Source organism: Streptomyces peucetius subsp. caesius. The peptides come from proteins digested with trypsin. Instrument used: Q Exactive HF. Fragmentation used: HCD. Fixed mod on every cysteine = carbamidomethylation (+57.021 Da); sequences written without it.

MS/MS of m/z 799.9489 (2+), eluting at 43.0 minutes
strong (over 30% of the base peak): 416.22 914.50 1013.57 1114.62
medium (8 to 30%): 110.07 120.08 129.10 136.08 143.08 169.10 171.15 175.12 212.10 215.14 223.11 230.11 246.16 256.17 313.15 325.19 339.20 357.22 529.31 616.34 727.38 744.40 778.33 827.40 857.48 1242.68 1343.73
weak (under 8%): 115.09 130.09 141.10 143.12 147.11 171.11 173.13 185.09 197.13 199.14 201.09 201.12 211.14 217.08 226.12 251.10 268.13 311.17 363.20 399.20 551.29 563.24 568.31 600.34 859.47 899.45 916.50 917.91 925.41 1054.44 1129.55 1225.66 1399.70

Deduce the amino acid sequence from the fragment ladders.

The precursor at m/z 799.9489, charge 2+, has a neutral mass of 1597.883 Da.

The y ions, taken from the C-terminus, build up from water plus a proton (19.018):
y1 175.12: +156.10 = R
y 416.22: +241.10 = a gap, not read here
y 529.31: +113.09 = L/I
y 616.34: +87.03 = S
y 744.40: +128.06 = Q
y 857.48: +113.08 = L/I
y 914.50: +57.02 = G
y 1013.57: +99.07 = V
y 1114.62: +101.05 = T
y 1242.68: +128.06 = Q
y 1343.73: +101.05 = T
Gap between the last y ion and the whole peptide (MH+): 255.16 = a gap consistent with R + V

Series: b; read from: N-terminus; start: a proton (1.007):
b2 143.08: +142.07 = possibly A + A
b3 256.17: +113.09 = L/I
b4 357.22: +101.05 = T

Putting the steps together: <gap 142.07>LTQTVGLQSL<gap 241.10>R. This is not a full sequence. Each L may be isoleucine.

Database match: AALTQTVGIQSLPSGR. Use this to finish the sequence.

142.07 = AA (calculated 142.074)
241.10 = PSG (calculated 241.106)
The peptide's calculated mass is 1597.879 Da.

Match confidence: 0.99
Peak labels: y9 914.50 | y4 416.22 | y11 1114.62 | y10 1013.57 | y7 744.40 | y1 175.12 | y12 1242.68 | y6 616.34 | y13 1343.73 | int. TQ 230.11 | b3 256.17 | int. LT 215.14 | b4 357.22 | y8 857.48 | b2 143.08 | int. TQ-H2O 212.10 | y5 529.31 | b4-H2O 339.20 | y7-NH3 727.38 | int. LP 211.14 | int. TV-CO 173.13 | int. LT-H2O 197.13 | y4-NH3 399.20 | b6-H2O 568.31 | int. TV 201.12 | y12-NH3 1225.66 | a2 115.09 | int. PS 185.09 | int. GI 171.11 | int. GI-CO 143.12